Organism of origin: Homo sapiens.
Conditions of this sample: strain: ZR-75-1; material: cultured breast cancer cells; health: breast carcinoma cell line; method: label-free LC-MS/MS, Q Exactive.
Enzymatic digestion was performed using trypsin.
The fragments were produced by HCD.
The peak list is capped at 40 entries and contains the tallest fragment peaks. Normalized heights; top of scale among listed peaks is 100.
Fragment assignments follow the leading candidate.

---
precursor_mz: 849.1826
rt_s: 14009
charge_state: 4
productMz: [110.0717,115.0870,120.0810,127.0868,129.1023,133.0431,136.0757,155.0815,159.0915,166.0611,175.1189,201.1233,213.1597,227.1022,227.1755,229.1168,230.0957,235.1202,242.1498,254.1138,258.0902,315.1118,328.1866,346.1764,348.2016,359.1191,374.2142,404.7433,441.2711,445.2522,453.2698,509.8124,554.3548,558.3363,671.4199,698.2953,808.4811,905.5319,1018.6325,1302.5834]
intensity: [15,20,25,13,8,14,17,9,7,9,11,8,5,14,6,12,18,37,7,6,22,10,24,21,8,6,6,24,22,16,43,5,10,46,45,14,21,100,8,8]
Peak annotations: y8 (905.5319) | y5 (558.3363) | y6 (671.4199) | y8^2 (453.2698) | int PH (235.1202) | immonium F (120.0810) | y7^2 (404.7433) | int PC(+57.02) (258.0902) | y7 (808.4811) | int PC(+57.02)-CO (230.0957) | y4 (445.2522) | immonium H (110.0717) | immonium C(cam) (133.0431) | int PE (227.1022) | int PELQDD (698.2953) | int GP-CO (127.0868) | int DI (229.1168) | y1 (175.1189) | int GPC(+57.02) (315.1118) | int GP (155.0815) | int IPH (348.2016) | int DI-CO (201.1233) | int LQ (242.1498) | immonium W (159.0915) | y3 (374.2142) | int IL (227.1755) | int QDD (359.1191) | y9^2 (509.8124) | int LV (213.1597)
Best candidate: LGPC(+57.02)SFAELVFRDWPELQDDIPHILAQAR
Estimated confidence: 90%
Chemical formula: C154H233N41O44S | Theoretical neutral mass: 3392.6976 Da | Precursor error: +1.1 ppm | Intensity explained: 79% | Source protein: NACHT, LRR and PYD domains-containing protein 2 (NLRP2, Q9NX02) | Species: Homo sapiens | Neutral mass: 3392.701 Da